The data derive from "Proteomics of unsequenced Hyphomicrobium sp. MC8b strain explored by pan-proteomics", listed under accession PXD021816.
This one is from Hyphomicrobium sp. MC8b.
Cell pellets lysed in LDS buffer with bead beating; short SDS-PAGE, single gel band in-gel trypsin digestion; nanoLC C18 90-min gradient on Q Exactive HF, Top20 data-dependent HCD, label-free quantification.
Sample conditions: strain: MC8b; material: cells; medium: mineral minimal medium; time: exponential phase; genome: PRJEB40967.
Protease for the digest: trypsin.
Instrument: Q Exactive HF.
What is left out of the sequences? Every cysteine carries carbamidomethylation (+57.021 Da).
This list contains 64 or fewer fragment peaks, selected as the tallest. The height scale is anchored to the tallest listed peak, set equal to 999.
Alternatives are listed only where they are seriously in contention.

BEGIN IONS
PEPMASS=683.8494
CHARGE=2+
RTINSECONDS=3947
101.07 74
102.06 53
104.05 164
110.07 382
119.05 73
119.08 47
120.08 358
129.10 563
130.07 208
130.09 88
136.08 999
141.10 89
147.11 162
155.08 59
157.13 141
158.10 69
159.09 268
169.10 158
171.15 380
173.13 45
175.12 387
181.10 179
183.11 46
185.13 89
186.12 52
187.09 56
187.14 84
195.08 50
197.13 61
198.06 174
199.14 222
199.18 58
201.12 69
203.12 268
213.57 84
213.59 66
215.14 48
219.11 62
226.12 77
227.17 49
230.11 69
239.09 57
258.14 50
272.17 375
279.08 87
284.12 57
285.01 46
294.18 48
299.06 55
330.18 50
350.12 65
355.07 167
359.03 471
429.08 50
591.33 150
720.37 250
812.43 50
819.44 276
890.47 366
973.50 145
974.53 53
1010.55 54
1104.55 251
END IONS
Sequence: VVMM(ox)AVETMIAR (prob. 0.95)
PTMs: oxidation on M4
Calculated mass: 1365.6819 Da
Backbone bonds with an ion: 7 of 11
Observed mass: 1365.684 Da
Stretches of unproven order: T8-A11
What each peak is: immonium E at 102.06; immonium M at 104.05; a2 at 171.15; y1 at 175.12; b2 at 199.14; b3 at 330.18; int. MM(ox)A at 350.12; y5 at 591.33; y6 at 720.37; y7 at 819.44; y8 at 890.47; y10-CH4SO at 1104.55